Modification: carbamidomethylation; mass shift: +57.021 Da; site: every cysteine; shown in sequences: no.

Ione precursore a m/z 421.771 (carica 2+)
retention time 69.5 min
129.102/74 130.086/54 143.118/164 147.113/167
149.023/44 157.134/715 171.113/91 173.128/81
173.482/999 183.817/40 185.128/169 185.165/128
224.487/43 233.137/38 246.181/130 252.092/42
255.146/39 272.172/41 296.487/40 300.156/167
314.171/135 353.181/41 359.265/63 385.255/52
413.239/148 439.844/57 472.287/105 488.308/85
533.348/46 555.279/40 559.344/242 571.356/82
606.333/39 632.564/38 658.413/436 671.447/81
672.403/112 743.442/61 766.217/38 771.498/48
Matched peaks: 147.11: y(1) | 246.18: y(2) | 359.27: y(3) | 488.31: y(4) | 559.34: y(5) | 658.41: y(6) | 771.50: y(7) | 185.13: b(2) | 129.10: y(1)-H2O | 130.09: y(1)-NH3 | 157.13: a(2) | 143.12: int VA-CO | 171.11: int VA | 300.16: int VAE | 314.17: int AEL | 413.24: int LVAE
Putative peptide: ALVAELVK
Reliability: 99%
Formula: C39H71N9O11; Calculated mass: 841.5273 Da; Backbone bonds with an ion: 7 of 7; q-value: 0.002; Species: Chlamydomonas reinhardtii; Measured neutral mass: 841.527 Da; Residues the ladder does not order: none

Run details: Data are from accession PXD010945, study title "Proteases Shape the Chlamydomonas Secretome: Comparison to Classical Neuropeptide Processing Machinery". The sample is from Chlamydomonas reinhardtii. Soluble secretome of mating Chlamydomonas reinhardtii gametes (plus and minus mixed) was analysed to find proteases and cleaved extracellular matrix proteins such as pherophorins. Proteins were fractionated by SDS-PAGE gel slices and identified by LC-MS/MS. Runs are replicate secretome preparations without a comparison between conditions. Conditions of this sample: material: soluble secretome of mating gametes; extract: SDS-PAGE gel slice, tryptic digest. Digest: trypsin. Instrument used: Orbitrap Fusion. Fragmentation used: HCD.